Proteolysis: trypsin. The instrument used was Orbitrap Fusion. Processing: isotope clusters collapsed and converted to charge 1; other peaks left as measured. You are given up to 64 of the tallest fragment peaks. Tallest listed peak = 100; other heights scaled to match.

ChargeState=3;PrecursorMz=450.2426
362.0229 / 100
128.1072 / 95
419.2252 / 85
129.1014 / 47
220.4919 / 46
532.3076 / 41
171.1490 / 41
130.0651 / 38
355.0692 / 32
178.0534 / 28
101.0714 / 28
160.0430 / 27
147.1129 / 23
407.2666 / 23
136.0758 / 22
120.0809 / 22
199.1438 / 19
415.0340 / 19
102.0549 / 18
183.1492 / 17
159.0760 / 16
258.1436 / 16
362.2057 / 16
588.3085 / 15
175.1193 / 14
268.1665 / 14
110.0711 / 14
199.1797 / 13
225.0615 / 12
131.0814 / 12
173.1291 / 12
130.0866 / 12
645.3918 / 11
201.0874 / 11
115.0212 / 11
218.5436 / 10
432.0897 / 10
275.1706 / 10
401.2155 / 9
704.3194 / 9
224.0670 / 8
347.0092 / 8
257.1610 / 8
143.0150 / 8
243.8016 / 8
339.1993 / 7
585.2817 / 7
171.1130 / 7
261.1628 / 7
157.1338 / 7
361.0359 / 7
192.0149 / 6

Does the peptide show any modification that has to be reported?
No.

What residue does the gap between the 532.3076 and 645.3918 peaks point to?
Observed difference: 113.0842. Matching residue: leucine or isoleucine (L/I). Residue mass: 113.0841.

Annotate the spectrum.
{"imm(Q)": 101.0714, "imm(E)": 102.0549, "y1-H2O+": 129.1014, "y1-NH3+": 130.0866, "y1+": 147.1129, "y2-H2O+": 257.1610, "y2-NH3+": 258.1436, "y2+": 275.1706, "y3+": 362.2057, "y4-H2O+": 401.2155, "y4+": 419.2252, "y5+": 532.3076, "y6+": 645.3918, "b6+": 704.3194}

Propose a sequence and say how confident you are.
MKDSLELIGSQK
Estimated confidence: 0.99

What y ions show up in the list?
y1, y2, y3, y4, y5 and y6.

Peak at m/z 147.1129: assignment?
The ion y1+ gives the peak at m/z 147.1129; it corresponds to the last residue (K), charge 1+.

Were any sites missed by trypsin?
missed=1; after K2.